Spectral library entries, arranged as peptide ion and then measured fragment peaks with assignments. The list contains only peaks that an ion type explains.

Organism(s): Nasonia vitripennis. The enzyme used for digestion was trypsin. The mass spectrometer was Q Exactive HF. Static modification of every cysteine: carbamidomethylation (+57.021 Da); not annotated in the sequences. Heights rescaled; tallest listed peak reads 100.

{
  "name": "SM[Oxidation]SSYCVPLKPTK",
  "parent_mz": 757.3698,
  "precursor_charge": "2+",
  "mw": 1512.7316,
  "mass_to_charge": [129.102,130.086,136.075,147.113,171.076,199.105,211.143,235.074,248.160,304.095,322.106,327.202,339.238,345.212,391.128,473.307,498.163,554.187,640.343,683.444,725.372,748.365,748.857,942.541,1105.598,1192.639,1279.671],
  "i": [52,8,9,21,12,5,10,46,10,8,18,7,49,98,20,20,5,9,7,100,30,7,6,32,28,18,39],
  "label": ["y1-H2O","y1-NH3","immonium Y","y1","b2-CH4SO","int(PT)","int(PL)","b2","y2","b3-H2O","b3","y3-H2O","int(PLK)","y3","b4-H2O","y4","int(SSYC)","b5-H2O","y11 2+","y6","parent-CH4SO 2+","parent-H2O 2+","parent-NH3 2+","y8","y9","y10","y11"]
}
Chance of being right: 0.99

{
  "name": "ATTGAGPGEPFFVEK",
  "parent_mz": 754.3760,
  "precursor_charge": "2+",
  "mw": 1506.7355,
  "mass_to_charge": [120.081,129.102,130.086,145.097,147.113,155.081,159.076,173.092,212.103,230.113,245.128,256.129,258.144,276.155,283.140,284.123,287.134,313.150,331.161,341.144,374.201,375.223,384.187,392.196,402.197,441.208,491.267,522.291,525.269,553.777,620.308,659.327,675.313,724.326,766.412,895.452,952.478,1049.529,1106.550,1177.588,1234.613,1335.653],
  "i": [18,24,10,11,21,19,19,21,16,20,7,20,19,20,8,11,11,27,12,16,8,18,23,14,9,19,12,16,24,11,10,13,7,7,100,9,16,79,87,16,20,10],
  "label": ["immonium F","y1-H2O","y1-NH3","a2","y1","b2-H2O","int(TG)","b2","int(GPG)","int(TGA)","int(PF)","b3-H2O","y2-H2O","y2","int(GAGP)","int(PGE)","int(TGAG)","b4-H2O","b4","int(GPGE)","a5","y3","b5-H2O","int(PFF)","b5","b6-H2O","int(PFFV)","y4","y9 2+","y10 2+","int(PFFVE)","y13-H2O 2+","int(PGEPFF)","b9-H2O","y6","y7","y8","y9","y10","y11","y12","y13"]
}
Chance of being right: 0.99

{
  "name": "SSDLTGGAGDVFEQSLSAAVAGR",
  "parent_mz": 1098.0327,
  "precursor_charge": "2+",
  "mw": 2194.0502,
  "mass_to_charge": [175.119,232.140,272.086,290.098,303.177,402.244,403.180,473.282,486.217,504.225,544.319,600.258,631.352,671.297,689.306,744.434,831.465,861.364,942.410,959.527,1088.571,1235.636,1316.707,1334.706,1449.727,1506.755,1577.791,1634.804,1691.833,1792.894],
  "i": [28,37,15,49,68,31,11,31,14,17,27,11,55,16,17,19,51,13,15,40,58,100,30,37,22,96,24,31,71,29],
  "label": ["y1","y2","b3-H2O","b3","y3","y4","b4","y5","b5-H2O","b5","y6","b7-H2O","y7","b8-H2O","b8","y8","y9","b10","b11-H2O","y10","y11","y12","y13-H2O","y13","y14","y15","y16","y17","y18","y19"]
}
Chance of being right: 0.99

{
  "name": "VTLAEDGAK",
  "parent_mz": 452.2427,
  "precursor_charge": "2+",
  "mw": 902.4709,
  "mass_to_charge": [72.081,74.061,84.081,86.097,129.102,130.086,147.112,157.133,173.128,183.112,185.128,187.144,197.127,201.123,215.138,218.150,275.171,296.197,352.184,373.135,390.199,501.229,519.239,590.277,703.360,804.406],
  "i": [100,5,1,38,8,2,6,7,69,15,5,19,2,42,6,2,26,10,2,2,12,2,18,59,56,13],
  "label": ["immonium V","immonium T","immonium K-NH3","immonium L/I","y1-H2O","y1-NH3","y1","int(LA-CO)","a2","b2-H2O","int(LA)","int(TL-CO)","int(TL-H2O)","b2","int(TL)","y2","y3","b3-H2O","y7 2+","int(AEDG)","y4","y5-H2O","y5","y6","y7","y8"]
}
Chance of being right: 0.99